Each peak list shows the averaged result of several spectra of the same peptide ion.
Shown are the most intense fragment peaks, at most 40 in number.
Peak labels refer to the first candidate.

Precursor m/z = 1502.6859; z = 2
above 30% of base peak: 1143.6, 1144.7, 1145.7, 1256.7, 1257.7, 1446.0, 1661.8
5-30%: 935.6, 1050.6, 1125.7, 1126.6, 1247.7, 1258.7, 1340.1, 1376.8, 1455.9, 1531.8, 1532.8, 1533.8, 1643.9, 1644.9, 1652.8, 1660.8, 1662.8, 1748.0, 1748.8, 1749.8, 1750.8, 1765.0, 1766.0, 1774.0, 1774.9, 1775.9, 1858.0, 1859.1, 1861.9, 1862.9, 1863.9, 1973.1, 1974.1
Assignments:
ion	m/z
b(8)	935.6
b(9)	1050.6
y(9)-H2O	1125.7
y(9)-NH3	1126.6
y(9)	1143.6
y(10)	1256.7
y(23)^2	1446.0
b(12)-H2O	1455.9
y(12)	1531.8
y(13)-NH3	1643.9
y(13)-NH3 13C	1644.9
y(13)	1660.8
b(14)	1748.8
b(14) 13C	1749.8
y(14)	1774.0
b(15)	1861.9
Rank 1: NDVTYTKLDT(+79.97)IEC(+57.02)DIPINEELSWR
Confidence: fair
Other contenders: NDVT(+79.97)YTKLDTIEC(+57.02)DIPINEELSWR (speculative); NDVTYT(+79.97)KLDTIEC(+57.02)DIPINEELSWR (speculative)

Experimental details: The biological material was derived from Plasmodium falciparum. Fragmentation = CID. Low-resolution MS/MS; allow 0.5 m/z on fragment masses.